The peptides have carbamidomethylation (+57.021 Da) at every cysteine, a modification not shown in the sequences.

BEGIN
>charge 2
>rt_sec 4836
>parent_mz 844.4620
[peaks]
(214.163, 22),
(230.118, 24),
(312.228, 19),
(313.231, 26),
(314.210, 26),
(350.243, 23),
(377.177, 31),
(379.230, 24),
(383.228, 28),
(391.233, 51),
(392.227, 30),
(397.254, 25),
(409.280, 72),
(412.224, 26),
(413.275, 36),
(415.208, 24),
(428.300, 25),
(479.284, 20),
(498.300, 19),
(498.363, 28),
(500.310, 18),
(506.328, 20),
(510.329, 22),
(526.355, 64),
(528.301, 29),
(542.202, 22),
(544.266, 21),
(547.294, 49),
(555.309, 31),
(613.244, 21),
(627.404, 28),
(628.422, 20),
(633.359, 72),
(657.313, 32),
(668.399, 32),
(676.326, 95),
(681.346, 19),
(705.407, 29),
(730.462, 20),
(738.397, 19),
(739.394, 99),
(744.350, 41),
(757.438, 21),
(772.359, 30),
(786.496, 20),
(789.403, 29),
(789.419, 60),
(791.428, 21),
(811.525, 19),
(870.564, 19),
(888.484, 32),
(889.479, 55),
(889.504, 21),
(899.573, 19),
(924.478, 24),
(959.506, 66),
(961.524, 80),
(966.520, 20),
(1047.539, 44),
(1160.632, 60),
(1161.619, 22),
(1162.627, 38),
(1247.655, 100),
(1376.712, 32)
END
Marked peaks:
391.23 y3+ +FPK
633.36 y5+ +EI
1047.54 y9+
1160.63 y10+ +I
1247.66 y11+ +S
1376.71 y12+ +E
738.40 y13++ +V
312.23 b3+ +IVV
528.30 b5+ +ES
966.52 b9-H2O+
500.31 a5+
Peptide: IVVESIDDLAEIFPK
Probability: 99%
Precursor error: +0.9 ppm
Bond coverage: 7 of 14
Observed mass: 1686.909 Da
Order not shown by the fragments: I1-V2, D7-A10, E11-I12, F13-K15
Looks chimeric with: ILSLVTTAVIEGLSDR (2+), giving b3+ 314.21, y3+ 377.18, y6+ 676.33, y8+ 888.48, y11+ 1161.62

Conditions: Organism of origin: Flavobacterium johnsoniae. Conditions of this sample: medium: CYE medium. For digestion, trypsin was used. For these measurements the instrument was timsTOF Pro.